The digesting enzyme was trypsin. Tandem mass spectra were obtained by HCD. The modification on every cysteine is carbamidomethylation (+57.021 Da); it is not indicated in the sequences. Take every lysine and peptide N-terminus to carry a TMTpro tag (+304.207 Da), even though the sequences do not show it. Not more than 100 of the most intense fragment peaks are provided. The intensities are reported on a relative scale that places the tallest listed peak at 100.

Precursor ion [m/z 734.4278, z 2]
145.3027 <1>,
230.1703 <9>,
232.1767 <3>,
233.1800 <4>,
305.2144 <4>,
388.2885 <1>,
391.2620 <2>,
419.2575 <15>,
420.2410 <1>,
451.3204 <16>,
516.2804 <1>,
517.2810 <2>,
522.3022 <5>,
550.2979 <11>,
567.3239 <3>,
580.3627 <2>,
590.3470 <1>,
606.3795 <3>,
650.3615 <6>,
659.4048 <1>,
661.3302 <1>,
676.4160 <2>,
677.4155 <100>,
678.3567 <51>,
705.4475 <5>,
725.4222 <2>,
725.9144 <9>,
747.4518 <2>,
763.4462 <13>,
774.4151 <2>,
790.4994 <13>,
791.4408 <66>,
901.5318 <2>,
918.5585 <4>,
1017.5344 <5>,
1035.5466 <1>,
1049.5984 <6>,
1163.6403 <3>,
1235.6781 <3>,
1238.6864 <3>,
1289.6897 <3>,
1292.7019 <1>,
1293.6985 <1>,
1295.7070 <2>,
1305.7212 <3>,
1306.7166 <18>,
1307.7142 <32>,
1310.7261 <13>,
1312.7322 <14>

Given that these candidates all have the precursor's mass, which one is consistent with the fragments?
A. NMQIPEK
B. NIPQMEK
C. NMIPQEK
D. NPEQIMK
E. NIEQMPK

A

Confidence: 0.99
Identified fragments: y3 677.42, b4 791.44, b3 678.36, y1 451.32, b1 419.26, y4 790.50, a4 763.45, b2 550.30, precursor-NH3++ 725.91, a3 650.36, y6 1049.60, b6 1017.53, a2 522.30, intact tag 305.21, y5 918.56, y2 580.36, precursor-H2O++ 725.42, a1 391.26, y5-NH3 901.53, b4-NH3 774.42, y3-H2O 659.40, b3-NH3 661.33